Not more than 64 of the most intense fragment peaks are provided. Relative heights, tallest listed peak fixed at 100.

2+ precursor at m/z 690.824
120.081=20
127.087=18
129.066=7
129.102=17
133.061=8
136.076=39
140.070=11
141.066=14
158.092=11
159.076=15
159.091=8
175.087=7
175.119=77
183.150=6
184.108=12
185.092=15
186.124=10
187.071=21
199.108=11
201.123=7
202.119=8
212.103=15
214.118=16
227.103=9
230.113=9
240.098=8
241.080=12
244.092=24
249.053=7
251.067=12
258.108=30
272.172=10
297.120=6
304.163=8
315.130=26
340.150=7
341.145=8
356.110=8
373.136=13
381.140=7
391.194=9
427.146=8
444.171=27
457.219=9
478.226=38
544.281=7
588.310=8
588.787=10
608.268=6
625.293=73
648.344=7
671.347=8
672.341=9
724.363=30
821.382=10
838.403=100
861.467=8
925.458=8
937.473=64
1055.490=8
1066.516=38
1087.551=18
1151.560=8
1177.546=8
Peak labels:
imm F: 120.081
y1-NH3: 158.092
a2: 159.076
y1: 175.119
int. VN-CO: 186.124
b2: 187.071
int. VN: 214.118
int. QE-CO: 230.113
int. QE-H2O: 240.098
int. DQ: 244.092
int. QE: 258.108
b3-H2O: 297.120
y2: 304.163
b3: 315.130
int. DQE: 373.136
y3: 391.194
b4-NH3: 427.146
b4: 444.171
y4: 478.226
y10-H2O++: 588.787
y5-NH3: 608.268
y5: 625.293
y6: 724.363
y7-NH3: 821.382
y7: 838.403
y8: 937.473
y9: 1066.516
y10-NH3: 1177.546
Top hit: ADQEVNVFSSER
Match confidence: high
Lower-ranked matches: none
Mods: none
Chemical formula: C57H89N17O23
Theoretical neutral mass: 1379.6317 Da
Intensity explained: 65%
Backbone bonds with an ion: 10 of 11
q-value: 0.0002
Source protein: Heterotrimeric G protein beta subunit 1 (PTSG_10391, F2UR62)
Protein positions: 259-270
Species: Salpingoeca rosetta
Observed mass: 1379.633 Da

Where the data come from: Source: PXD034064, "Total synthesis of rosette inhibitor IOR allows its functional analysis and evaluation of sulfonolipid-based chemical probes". The study examines the function and protein binding partners of the bacterial sulfonolipid IOR-1A, an inhibitor of rosette formation in the choanoflagellate Salpingoeca rosetta. Synthetic photoaffinity IOR probes were applied to live cells or lysates of S. rosetta and of the bacteria Algoriphagus machipongonensis and Echinicola pacifica. After UV crosslinking, probe-bound proteins were enriched and identified by chemical proteomics. Enzymatic digestion was performed using trypsin.